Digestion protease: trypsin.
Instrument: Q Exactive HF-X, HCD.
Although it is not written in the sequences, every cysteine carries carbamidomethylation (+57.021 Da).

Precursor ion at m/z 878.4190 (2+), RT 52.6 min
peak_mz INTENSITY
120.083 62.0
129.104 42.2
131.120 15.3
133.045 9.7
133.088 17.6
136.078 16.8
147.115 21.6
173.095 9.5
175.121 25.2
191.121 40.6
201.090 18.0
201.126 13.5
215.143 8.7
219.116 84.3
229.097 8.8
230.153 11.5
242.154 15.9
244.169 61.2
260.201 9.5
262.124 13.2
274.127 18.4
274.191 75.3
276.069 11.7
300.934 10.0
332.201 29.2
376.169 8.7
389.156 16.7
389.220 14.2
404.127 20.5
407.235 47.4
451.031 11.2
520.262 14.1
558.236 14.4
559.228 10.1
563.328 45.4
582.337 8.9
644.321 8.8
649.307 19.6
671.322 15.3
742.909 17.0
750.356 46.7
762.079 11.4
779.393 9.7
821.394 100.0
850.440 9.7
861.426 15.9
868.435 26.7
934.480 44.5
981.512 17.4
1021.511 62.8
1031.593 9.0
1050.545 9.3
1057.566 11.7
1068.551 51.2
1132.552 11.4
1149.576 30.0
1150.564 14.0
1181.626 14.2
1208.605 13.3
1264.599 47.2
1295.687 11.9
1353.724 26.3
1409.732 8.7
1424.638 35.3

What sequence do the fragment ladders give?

Precursor: m/z 878.4190; charge: 2+; neutral mass: 1754.823 Da.

y series read C-terminus first; origin at water plus a proton (19.018):
y1 175.121: +156.103 = R
y2 274.191: +99.070 = V
y3 389.220: +115.029 = D
y4 520.262: +131.042 = M
y5 649.307: +129.045 = E
y6 750.356: +101.049 = T
y7 821.394: +71.038 = A
y8 934.480: +113.086 = L/I
y9 1021.511: +87.031 = S
y10 1149.576: +128.065 = Q
y11 1264.599: +115.023 = D
y12 1424.638: +160.039 = C(+57.02)
Taking the last y ion from MH+ leaves 331.19 = an unassigned stretch

b ladder, read from the N-terminal end, beginning with a proton (1.007):
b2 219.116: +218.109 = a gap that may be A + F (this step gives no order)
b3 332.201: +113.085 = L/I

Putting the steps together: <gap 218.109>LCDQSLATEMDVR. This is not a full sequence. L is written for L/I.

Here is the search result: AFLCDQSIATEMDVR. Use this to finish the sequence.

- AF: calculated 218.106, observed 218.109
The peptide's calculated mass is 1754.797 Da.

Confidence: almost certain, 99%
Explained peaks:
821.39 → y7
219.12 → b2
274.19 → y2
1021.51 → y9
120.08 → immonium F
1264.60 → y11
750.36 → y6
934.48 → y8
191.12 → a2
1424.64 → y12
1149.58 → y10
332.20 → b3
175.12 → y1
404.13 → internal CDQ
649.31 → y5
274.13 → internal LC
389.16 → internal LCD
389.22 → y3
520.26 → y4
201.13 → internal SI
276.07 → internal CD
1132.55 → y10-NH3
133.05 → immonium C(cam)
173.10 → internal AT